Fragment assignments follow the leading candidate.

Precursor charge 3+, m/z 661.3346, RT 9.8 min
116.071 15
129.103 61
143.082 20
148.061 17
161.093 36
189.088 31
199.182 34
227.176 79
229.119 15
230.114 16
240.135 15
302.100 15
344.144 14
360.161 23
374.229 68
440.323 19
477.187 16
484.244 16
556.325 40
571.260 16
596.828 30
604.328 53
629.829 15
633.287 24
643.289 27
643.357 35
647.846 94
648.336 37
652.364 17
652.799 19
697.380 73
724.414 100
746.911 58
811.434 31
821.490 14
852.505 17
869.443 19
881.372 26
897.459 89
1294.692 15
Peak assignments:
ion	m/z
a2	161.093
b2	189.088
internal-EV	229.119
internal-GDE	302.100
internal-DEV	344.144
internal-PEEK	484.244
y5	556.325
y11(2+)	604.328
y12(2+)	647.846
y13(2+)	697.380
y7	724.414
y14(2+)	746.911
y15(2+)	811.434
y8	852.505
y17(2+)	897.459
y12	1294.692
Ranked matches:
1. STGDEVVSPEEKPAPGQVR [99%]
Calculated mass: 1980.9752 Da | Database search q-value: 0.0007 | Specificity: one end was not made by the enzyme | Order not fixed by the main ion series: S1-T2, G3-D4, P9-E11, P13-A14, P15-R19

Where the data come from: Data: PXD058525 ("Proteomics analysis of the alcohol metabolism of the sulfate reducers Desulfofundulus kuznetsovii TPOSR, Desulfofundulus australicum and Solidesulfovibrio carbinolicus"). The sample: organism: Desulfofundulus kuznetsovii; strain: TPOSR; material: cells; genotype: wild type; treatment: electron donor: butanol; dose: 5 mM; medium: sulfate basal medium with cobalt and vitamin B12; time: mid-exponential phase; setting: 55 °C. Protease for the digest: trypsin. How were the spectra acquired? On Orbitrap Exploris 480, using HCD.